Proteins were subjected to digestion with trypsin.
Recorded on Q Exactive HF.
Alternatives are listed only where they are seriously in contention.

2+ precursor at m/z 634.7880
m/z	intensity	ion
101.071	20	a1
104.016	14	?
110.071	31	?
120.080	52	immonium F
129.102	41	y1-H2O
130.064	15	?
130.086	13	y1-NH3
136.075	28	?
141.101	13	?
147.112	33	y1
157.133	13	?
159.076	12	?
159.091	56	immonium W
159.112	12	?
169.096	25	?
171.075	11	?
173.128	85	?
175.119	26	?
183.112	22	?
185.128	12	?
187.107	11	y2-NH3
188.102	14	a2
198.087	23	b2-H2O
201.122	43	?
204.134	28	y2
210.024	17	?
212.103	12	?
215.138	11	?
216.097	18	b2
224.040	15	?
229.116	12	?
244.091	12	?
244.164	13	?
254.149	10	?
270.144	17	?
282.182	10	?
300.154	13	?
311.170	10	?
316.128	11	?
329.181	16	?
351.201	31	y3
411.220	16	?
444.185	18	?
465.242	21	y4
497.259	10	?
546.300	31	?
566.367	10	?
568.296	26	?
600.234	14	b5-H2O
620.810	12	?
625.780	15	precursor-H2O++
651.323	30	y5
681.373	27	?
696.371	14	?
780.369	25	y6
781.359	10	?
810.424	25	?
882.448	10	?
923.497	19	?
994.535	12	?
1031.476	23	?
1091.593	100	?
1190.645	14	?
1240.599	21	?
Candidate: QSSWEWNFGK - high
Chemical formula: C59H77N15O17
Share of listed intensity explained: 32%
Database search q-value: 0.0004
Measured neutral mass: 1267.561 Da
Probable second peptide in the scan: ISSVQSIVPALEIANAHR (3+), giving y1 175.119, b2 201.122, y4 497.259, y5 568.296, y6 681.373, y7 810.424, y8 923.497, y9 994.535, y10 1091.593